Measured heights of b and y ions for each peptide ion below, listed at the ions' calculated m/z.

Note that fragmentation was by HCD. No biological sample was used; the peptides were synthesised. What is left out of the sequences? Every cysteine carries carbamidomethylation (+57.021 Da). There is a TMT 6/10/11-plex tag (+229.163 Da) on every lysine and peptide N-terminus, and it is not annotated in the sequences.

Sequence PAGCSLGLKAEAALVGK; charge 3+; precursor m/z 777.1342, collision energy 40
327.223 3.0 [b1] | 376.276 91.0 [y1] | 398.260 32.0 [b2] | 433.297 100.0 [y2] | 455.282 18.0 [b3] |
532.366 59.0 [y3] | 615.312 18.0 [b4] | 645.450 38.0 [y4] | 671.899 41.0 [b9(2+)] | 672.934 16.0 [y9(2+)] |
702.344 29.0 [b5] | 707.418 23.0 [b10(2+)] | 716.487 34.0 [y5] | 729.476 7.0 [y10(2+)] | 771.939 61.0 [b11(2+)] |
807.458 52.0 [b12(2+)] | 815.428 23.0 [b6] | 842.976 73.0 [b13(2+)] | 858.045 10.0 [y13(2+)] | 872.450 32.0 [b7] |
899.518 40.0 [b14(2+)] | 916.567 23.0 [y7] | 938.061 5.0 [y14(2+)] | 949.053 17.0 [b15(2+)] | 966.571 21.0 [y15(2+)] |
977.563 7.0 [b16(2+)] | 985.534 28.0 [b8] | 987.604 37.0 [y8] | 1002.090 6.0 [y16(2+)] | 1342.792 4.0 [b9] |
1344.861 7.0 [y9] | 1514.967 5.0 [y11] | 1542.871 5.0 [b11]

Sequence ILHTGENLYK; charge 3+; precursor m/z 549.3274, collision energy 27
270.173 1.0 [y2(2+)] | 297.202 13.0 [b3(2+)] | 326.715 1.0 [y3(2+)] | 343.254 2.0 [b1] | 347.726 16.0 [b4(2+)] |
376.237 7.0 [b5(2+)] | 376.276 32.0 [y1] | 440.758 40.0 [b6(2+)] | 456.338 11.0 [b2] | 497.780 97.0 [b7(2+)] |
527.293 8.0 [y7(2+)] | 539.339 100.0 [y2] | 554.322 75.0 [b8(2+)] | 593.397 25.0 [b3] | 595.822 1.0 [y8(2+)] |
635.853 7.0 [b9(2+)] | 652.423 21.0 [y3] | 694.445 4.0 [b4] | 751.466 1.0 [b5] | 766.466 19.0 [y4] |
880.509 3.0 [b6] | 895.509 4.0 [y5] | 952.530 8.0 [y6] | 994.552 2.0 [b7] | 1053.578 2.0 [y7]

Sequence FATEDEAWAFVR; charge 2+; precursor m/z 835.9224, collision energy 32
175.119 57.1 [y1] | 377.239 57.1 [b1] | 448.276 28.6 [b2] | 497.243 14.3 [y8(2+)] | 549.323 14.3 [b3] |
678.372 28.6 [y5] | 749.409 42.8 [y6] | 793.393 85.7 [b5] | 878.452 85.7 [y7] | 922.436 42.8 [b6] |
993.473 100.0 [b7] | 1122.521 14.3 [y9] | 1179.552 28.6 [b8] | 1223.569 28.6 [y10] | 1250.589 42.8 [b9] |
1294.606 57.1 [y11] | 1397.657 14.3 [b10] | 1496.726 14.3 [b11]

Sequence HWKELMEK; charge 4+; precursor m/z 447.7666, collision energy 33
184.118 4.0 [b1(2+)] | 277.158 10.0 [b2(2+)] | 304.194 24.0 [b3(3+)] | 318.683 2.0 [y3(2+)] | 347.208 100.0 [b4(3+)] |
367.229 35.0 [b1] | 376.276 40.0 [y1] | 384.903 30.0 [b5(3+)] | 428.583 2.0 [b6(3+)] | 455.787 25.0 [b3(2+)] |
471.597 2.0 [b7(3+)] | 505.318 64.0 [y2] | 520.308 79.0 [b4(2+)] | 576.850 35.0 [b5(2+)] | 618.375 6.0 [y6(2+)] |
636.359 38.0 [y3] | 642.370 7.0 [b6(2+)] | 711.415 2.0 [y7(2+)] | 749.443 6.0 [y4] | 878.485 2.0 [y5]

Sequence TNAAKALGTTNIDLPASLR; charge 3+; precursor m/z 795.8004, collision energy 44
175.119 54.0 [y1] | 288.203 7.0 [y2] | 331.218 16.0 [b1] | 375.235 6.0 [y3] | 445.261 17.0 [b2] |
446.272 7.0 [y4] | 472.800 16.0 [b5(2+)] | 508.319 20.0 [b6(2+)] | 516.298 29.0 [b3] | 543.325 24.0 [y5] |
564.861 6.0 [b7(2+)] | 587.335 20.0 [b4] | 593.371 8.0 [b8(2+)] | 643.895 7.0 [b9(2+)] | 656.409 100.0 [y6] |
694.419 5.0 [b10(2+)] | 751.441 14.0 [b11(2+)] | 771.436 11.0 [y7] | 865.496 11.0 [b13(2+)] | 944.593 3.0 [b5] |
1200.658 3.0 [y11] | 1257.680 6.0 [y12] | 1370.764 5.0 [y13] | 1441.801 3.0 [y14]

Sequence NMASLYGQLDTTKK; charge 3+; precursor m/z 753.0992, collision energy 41
344.213 81.0 [b1] | 367.270 5.0 [y2(2+)] | 376.276 92.0 [y1] | 417.794 6.0 [y3(2+)] | 468.318 56.0 [y4(2+)] |
475.254 61.0 [b2] | 525.832 6.0 [y5(2+)] | 546.291 64.0 [b3] | 582.374 8.0 [y6(2+)] | 633.323 100.0 [b4] |
646.403 5.0 [y7(2+)] | 674.914 8.0 [y8(2+)] | 733.534 15.0 [y2] | 746.407 63.0 [b5] | 756.445 11.0 [y9(2+)] |
812.987 3.0 [y10(2+)] | 834.581 12.0 [y3] | 856.503 6.0 [y11(2+)] | 892.022 4.0 [y12(2+)] | 909.470 24.0 [b6] |
935.629 18.0 [y4] | 941.511 2.0 [b13(2+)] | 957.542 4.0 [y13(2+)] | 966.492 19.0 [b7] | 1050.656 22.0 [y5] |
1094.550 14.0 [b8] | 1163.740 10.0 [y6] | 1322.661 11.0 [b10] | 1348.820 18.0 [y8] | 1423.709 2.0 [b11] |
1511.883 8.0 [y9]

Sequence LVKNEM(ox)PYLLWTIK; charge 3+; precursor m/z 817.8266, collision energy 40
343.254 31.0 [b1] | 376.276 100.0 [y1] | 400.294 9.0 [b3(2+)] | 442.323 15.0 [b2] | 457.315 18.0 [b4(2+)] |
489.360 49.0 [y2] | 521.837 99.0 [b5(2+)] | 590.407 84.0 [y3] | 595.354 37.0 [b6(2+)] | 643.881 6.0 [b7(2+)] |
725.412 28.0 [b8(2+)] | 776.487 68.0 [y4] | 781.954 11.0 [b9(2+)] | 799.581 6.0 [b3] | 838.497 4.0 [b10(2+)] |
889.571 39.0 [y5] | 913.624 9.0 [b4] | 1002.655 16.0 [y6] | 1042.666 24.0 [b5] | 1165.718 5.0 [y7] |
1189.702 4.0 [b6] | 1262.771 14.0 [y8]

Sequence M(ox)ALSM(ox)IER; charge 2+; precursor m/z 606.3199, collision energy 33
175.119 100.0 [y1] | 304.162 6.0 [y2] | 377.206 16.0 [b1] | 417.246 4.0 [y3] | 448.243 10.0 [b2] |
564.281 5.0 [y4] | 648.359 7.0 [b4] | 764.397 6.0 [y6] | 795.394 11.0 [b5] | 835.434 16.0 [y7] |
908.478 7.0 [b6] | 1037.521 8.0 [b7]

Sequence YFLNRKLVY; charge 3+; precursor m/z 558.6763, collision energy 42
182.081 13.0 [y1] | 281.150 5.0 [y2] | 393.234 52.0 [b1] | 394.234 10.0 [y3] | 462.269 13.0 [b5(2+)] |
511.321 3.0 [y6(2+)] | 540.302 100.0 [b2] | 567.863 5.0 [y7(2+)] | 641.398 33.0 [y8(2+)] | 653.386 45.0 [b3] |
767.429 25.0 [b4] | 923.530 27.0 [b5] | 1021.636 3.0 [y6]

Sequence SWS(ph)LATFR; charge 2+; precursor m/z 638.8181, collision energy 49
175.119 100.0 [y1] | 317.202 70.0 [b1] | 322.187 22.0 [y2] | 423.235 8.0 [y3] | 494.272 7.0 [y4] |
503.282 15.0 [b2] | 607.356 8.0 [y5]

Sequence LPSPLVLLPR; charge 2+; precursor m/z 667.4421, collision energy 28
175.119 3.0 [y1] | 272.172 6.0 [y2] | 343.254 100.0 [b1] | 385.256 2.0 [y3] | 404.276 2.0 [y7(2+)] |
496.319 2.0 [y9(2+)] | 498.340 1.0 [y4] | 527.339 3.0 [b3] | 737.476 1.0 [b5] | 807.545 2.0 [y7] |
836.544 3.0 [b6] | 949.628 3.0 [b7] | 991.630 45.0 [y9] | 1062.712 4.0 [b8]

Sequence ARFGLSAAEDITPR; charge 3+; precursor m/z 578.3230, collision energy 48
175.119 94.6 [y1] | 229.158 39.3 [b2(2+)] | 272.172 89.3 [y2] | 301.207 28.6 [b1] | 302.692 1.8 [b3(2+)] |
331.203 14.3 [b4(2+)] | 373.219 23.2 [y3] | 387.745 7.1 [b5(2+)] | 401.209 3.6 [y7(2+)] | 431.261 39.3 [b6(2+)] |
457.308 7.1 [b2] | 466.779 42.8 [b7(2+)] | 486.303 92.9 [y4] | 502.298 42.8 [b8(2+)] | 566.819 37.5 [b9(2+)] |
601.330 28.6 [y5] | 604.377 3.6 [b3] | 624.333 100.0 [b10(2+)] | 661.398 5.4 [b4] | 774.482 3.6 [b5] |
801.410 12.5 [y7] | 861.514 5.4 [b6] | 872.447 8.9 [y8] | 932.552 7.1 [b7] | 959.479 10.7 [y9] |
1003.589 5.4 [b8] | 1129.585 1.8 [y11] | 1132.631 1.8 [b9] | 1247.658 10.7 [b10] | 1276.653 1.8 [y12]

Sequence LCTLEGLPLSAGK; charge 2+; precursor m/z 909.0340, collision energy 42
343.254 93.0 [b1] | 376.276 51.0 [y1] | 433.297 69.0 [y2] | 503.285 67.0 [b2] | 504.334 37.0 [y3] |
591.366 55.0 [y4] | 604.333 66.0 [b3] | 704.450 10.0 [y5] | 717.417 38.0 [b4] | 801.503 100.0 [y6] |
846.459 51.0 [b5] | 903.481 87.0 [b6] | 914.587 6.0 [y7] | 971.609 14.0 [y8] | 1016.565 31.0 [b7] |
1100.651 6.0 [y9] | 1113.618 2.0 [b8] | 1213.735 2.0 [y10] | 1226.702 3.0 [b9] | 1313.734 1.0 [b10] |
1314.783 2.0 [y11] | 1474.814 1.0 [y12]